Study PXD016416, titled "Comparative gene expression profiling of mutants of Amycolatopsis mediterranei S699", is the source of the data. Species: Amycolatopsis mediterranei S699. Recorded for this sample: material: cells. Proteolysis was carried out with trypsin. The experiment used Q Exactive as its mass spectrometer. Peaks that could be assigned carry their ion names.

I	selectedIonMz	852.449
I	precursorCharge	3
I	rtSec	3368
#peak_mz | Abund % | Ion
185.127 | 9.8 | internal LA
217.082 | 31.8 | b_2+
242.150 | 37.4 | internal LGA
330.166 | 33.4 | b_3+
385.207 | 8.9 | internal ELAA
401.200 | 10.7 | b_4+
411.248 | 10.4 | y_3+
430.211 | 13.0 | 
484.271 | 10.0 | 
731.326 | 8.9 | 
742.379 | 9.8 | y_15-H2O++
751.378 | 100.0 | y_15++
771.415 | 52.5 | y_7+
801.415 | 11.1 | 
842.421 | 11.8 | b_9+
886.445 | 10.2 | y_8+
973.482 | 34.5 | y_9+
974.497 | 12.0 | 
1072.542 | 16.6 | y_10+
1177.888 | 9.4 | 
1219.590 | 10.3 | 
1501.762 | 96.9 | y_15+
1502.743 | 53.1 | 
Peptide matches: {"SELAAELGALVPGGAFVSDGFGVVHR": "fairly confident, 90%"}
Molecular formula: C115H179N31O35
Monoisotopic mass: 2554.3180 Da
Intensity explained: 79%
Bonds covered: 10 of 25
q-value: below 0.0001
Protein's organism: Amycolatopsis mediterranei
Order not fixed by the main ion series: S1-E2, A5-A9, L10-V11, P12-F16, G20-V23, V24-R26